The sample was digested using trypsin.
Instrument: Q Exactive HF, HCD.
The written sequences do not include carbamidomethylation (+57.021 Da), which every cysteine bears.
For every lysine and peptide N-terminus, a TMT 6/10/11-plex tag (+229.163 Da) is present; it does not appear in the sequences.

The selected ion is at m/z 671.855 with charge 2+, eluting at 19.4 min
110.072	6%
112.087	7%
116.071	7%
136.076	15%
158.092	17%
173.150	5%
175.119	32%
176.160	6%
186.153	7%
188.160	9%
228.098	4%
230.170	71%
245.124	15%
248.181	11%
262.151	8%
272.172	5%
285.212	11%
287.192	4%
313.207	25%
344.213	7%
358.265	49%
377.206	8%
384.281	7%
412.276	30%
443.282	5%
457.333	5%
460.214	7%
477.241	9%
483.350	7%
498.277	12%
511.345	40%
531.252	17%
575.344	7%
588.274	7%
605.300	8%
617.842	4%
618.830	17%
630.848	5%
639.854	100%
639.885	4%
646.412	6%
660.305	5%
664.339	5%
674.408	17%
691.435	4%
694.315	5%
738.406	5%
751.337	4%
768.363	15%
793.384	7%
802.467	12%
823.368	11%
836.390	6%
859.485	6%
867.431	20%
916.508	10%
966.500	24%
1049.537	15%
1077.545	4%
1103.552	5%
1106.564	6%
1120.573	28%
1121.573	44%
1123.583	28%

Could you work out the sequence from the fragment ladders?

Neutral mass 1341.695 Da (precursor m/z 671.855, 2+).

From the C-terminus, the y series, with water plus one proton (19.018) as its origin:
y1 175.119: +156.101 = R
y2 262.151: +87.032 = S
y(n) 477.241: +215.090 = a gap that fits N + T, or Q + S (order open)
y(n) 605.300: +128.059 = Q
y(n) 768.363: +163.063 = Y
y(n) 867.431: +99.068 = V
y(n) 966.500: +99.069 = V
What is left from the last y ion to MH+: 376.20 = M(+15.99) with the terminal +229.16

Here is the b series, read from the N-terminus and starting from a proton (1.007):
b1 377.206: +376.199 = M(+15.99) with the terminal +229.16
b3 575.344: +198.138 = tentatively V + V
b4 738.406: +163.062 = Y

Result: M[Oxidation]VVYQ[215.090 Da]SR, incomplete where a mass is shown.

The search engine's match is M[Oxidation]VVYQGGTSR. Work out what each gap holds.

GGT weighs 215.091, for the gap of 215.090.
Its calculated mass is 1341.691 Da, and the precursor gives 1341.695.

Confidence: very strong, 99%
Fragment annotation: y1 175.119; y2 262.151; y5 477.241; y6 605.300; y7 768.363; y8 867.431; y9 966.500; b1 377.206; b3 575.344; b4 738.406; y1-17 158.092; y2-17 245.124; y5-17 460.214; y6-17 588.274; y7-17 751.337; b2-64 412.276; b3-64 511.345; b4-64 674.408; b5-64 802.467; b6-64 859.485; b7-64 916.508; parent-64^2 639.854; immonium R-17 112.087; immonium Y 136.076; intact tag 230.170